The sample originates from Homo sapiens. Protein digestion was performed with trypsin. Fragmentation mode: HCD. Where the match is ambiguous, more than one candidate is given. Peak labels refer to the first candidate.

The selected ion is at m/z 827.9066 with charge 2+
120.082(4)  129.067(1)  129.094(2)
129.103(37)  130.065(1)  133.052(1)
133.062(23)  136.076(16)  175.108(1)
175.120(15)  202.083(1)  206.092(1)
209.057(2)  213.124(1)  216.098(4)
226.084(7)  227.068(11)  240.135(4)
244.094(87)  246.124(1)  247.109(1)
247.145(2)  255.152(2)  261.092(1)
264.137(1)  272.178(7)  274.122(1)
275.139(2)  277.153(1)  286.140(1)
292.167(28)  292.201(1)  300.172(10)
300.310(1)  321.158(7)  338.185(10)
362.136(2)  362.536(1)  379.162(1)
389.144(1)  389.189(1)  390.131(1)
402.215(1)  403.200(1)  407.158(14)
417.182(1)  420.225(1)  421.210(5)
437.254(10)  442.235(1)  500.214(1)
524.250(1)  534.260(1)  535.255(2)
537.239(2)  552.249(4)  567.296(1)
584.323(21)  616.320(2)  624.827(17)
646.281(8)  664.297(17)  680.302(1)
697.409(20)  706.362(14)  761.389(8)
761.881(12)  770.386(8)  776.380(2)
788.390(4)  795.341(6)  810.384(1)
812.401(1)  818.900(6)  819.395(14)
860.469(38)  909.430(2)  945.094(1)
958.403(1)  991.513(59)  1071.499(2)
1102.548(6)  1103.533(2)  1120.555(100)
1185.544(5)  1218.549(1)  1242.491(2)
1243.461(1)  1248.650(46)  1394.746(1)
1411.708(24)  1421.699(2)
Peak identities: 175.12 y1, 338.19 y2, 437.25 y3, 584.32 y4, 697.41 y5, 860.47 y6, 991.51 y7, 1120.56 y8, 1248.65 y9, 624.83 y9^2+, 1411.71 y10, 706.36 y10^2+, 770.39 y11^2+, 244.09 b2, 407.16 b3, 535.26 b4, 664.30 b5, 795.34 b6, 958.40 b7, 1218.55 b9, 321.16 y2-NH3, 420.23 y3-NH3, 567.30 y4-NH3, 1102.55 y8-H2O, 1103.53 y8-NH3, 616.32 y9-NH3^2+, 761.39 y11-H2O^2+, 761.88 y11-NH3^2+, 226.08 b2-H2O, 227.07 b2-NH3, 389.14 b3-H2O, 390.13 b3-NH3, 646.28 b5-H2O, 216.10 a2, 379.16 a3, 818.90 prec-H2O^2+, 819.40 prec-NH3^2+, 247.15 int(FV), 261.09 int(EM), 292.17 int(YK), 389.19 int(KEM), 403.20 int(YKE-H2O), 421.21 int(YKE), 537.24 int(EMYL), 552.25 int(YKEM), 120.08 immonium F, 136.08 immonium Y
Top hit: DQYKEMYLFVYR
Estimated probability: 0.99
Mods: none; Precursor error: +7.6 ppm; Share of listed intensity explained: 83%; Protein's organism: Homo sapiens